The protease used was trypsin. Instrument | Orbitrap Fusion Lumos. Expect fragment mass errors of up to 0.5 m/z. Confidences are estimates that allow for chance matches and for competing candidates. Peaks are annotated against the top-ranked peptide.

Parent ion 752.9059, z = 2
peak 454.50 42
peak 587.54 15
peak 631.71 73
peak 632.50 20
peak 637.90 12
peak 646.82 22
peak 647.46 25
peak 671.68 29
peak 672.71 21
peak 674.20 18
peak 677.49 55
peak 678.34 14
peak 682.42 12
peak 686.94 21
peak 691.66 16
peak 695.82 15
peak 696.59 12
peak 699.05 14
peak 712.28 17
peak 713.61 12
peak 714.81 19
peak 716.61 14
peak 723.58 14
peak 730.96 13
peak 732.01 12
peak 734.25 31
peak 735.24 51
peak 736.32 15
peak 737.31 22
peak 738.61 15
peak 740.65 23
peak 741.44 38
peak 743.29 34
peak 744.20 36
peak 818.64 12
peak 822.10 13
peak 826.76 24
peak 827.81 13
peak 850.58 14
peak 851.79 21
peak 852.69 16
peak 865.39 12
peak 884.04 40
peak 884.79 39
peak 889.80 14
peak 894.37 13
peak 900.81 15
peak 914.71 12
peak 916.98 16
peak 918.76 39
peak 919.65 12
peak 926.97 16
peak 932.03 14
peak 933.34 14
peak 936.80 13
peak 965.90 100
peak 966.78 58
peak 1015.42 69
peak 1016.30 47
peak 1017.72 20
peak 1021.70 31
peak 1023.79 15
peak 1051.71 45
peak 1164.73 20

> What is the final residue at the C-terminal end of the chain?
Lysine, symbol K.

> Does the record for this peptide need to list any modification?
Modifications to report: none.

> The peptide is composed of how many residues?
It has 13 residues.

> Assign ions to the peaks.
454.50 is y4+, 716.61 is y6+, 918.76 is y8+, 1017.72 is y9+, 1164.73 is y10+, 587.54 is b5+, 936.80 is b8+, 1051.71 is b9+, 744.20 is prec-H2O++

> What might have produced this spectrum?
LVQFVDSFDPPLK - 99%